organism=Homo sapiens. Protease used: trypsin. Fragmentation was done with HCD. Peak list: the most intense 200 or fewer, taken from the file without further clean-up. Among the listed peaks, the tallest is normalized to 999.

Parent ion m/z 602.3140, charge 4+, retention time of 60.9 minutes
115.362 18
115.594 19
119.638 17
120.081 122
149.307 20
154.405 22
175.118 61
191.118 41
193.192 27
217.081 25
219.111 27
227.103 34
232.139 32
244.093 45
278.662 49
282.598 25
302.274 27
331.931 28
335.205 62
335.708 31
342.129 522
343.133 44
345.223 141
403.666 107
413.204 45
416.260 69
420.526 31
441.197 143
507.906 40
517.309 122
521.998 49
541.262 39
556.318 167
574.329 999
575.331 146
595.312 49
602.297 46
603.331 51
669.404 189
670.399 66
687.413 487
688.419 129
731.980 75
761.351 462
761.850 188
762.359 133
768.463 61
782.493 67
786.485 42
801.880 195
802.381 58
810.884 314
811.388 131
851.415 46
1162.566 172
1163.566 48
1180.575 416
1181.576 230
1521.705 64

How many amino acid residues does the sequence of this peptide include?
The peptide has 22 residues.

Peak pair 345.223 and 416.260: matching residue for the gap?
The spacing of 71.037 matches alanine (A), whose residue mass is 71.037.

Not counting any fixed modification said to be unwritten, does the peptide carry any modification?
No reportable modification.

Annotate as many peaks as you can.
175.118 -> y1 +R, 232.139 -> y2 +G, 345.223 -> y3 +I, 416.260 -> y4 +A, 517.309 -> y5 +T, 574.329 -> y6 +G, 687.413 -> y7 +L, 786.485 -> y8 +V, 219.111 -> b2 +FA, 541.262 -> b9^2, 1180.575 -> b10 +V, 1521.705 -> b13 +PED, 761.351 -> b13^2, 810.884 -> b14^2 +V, 556.318 -> y6-18, 278.662 -> y6-18^2, 669.404 -> y7-18, 335.205 -> y7-18^2, 768.463 -> y8-18, 1162.566 -> b10-18, 801.880 -> b14-18^2, 851.415 -> b15-18^2, 191.118 -> a2, 227.103 -> internal PE, 342.129 -> internal PED, 413.204 -> internal SVPE, 441.197 -> internal VPED, 120.081 -> immonium F, 335.708 -> y7-18^2 iso1, 343.133 -> internal PED iso1, 575.331 -> y6 iso1, 688.419 -> y7 iso1, 761.850 -> b13^2 iso1, 802.381 -> b14-18^2 iso1, 811.388 -> b14^2 iso1, 1163.566 -> b10-18 iso1, 1181.576 -> b10 iso1

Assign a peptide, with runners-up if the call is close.
FAQSLYHFSVPEDVVLGTAIGR
ID confidence: 0.99

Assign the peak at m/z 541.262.
What appears at m/z 541.262 is b9^2, namely the first 9 residues (FAQSLYHFS), charge 2+.

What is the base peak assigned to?
The identity of the m/z 574.329 peak is y6: the last 6 residues (GTAIGR), charge 1+.

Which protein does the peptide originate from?
Cadherin-8 (CDH8, P55286), residues 276 to 297.

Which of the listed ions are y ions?
y1, y2, y3, y4, y5, y6, y7 and y8.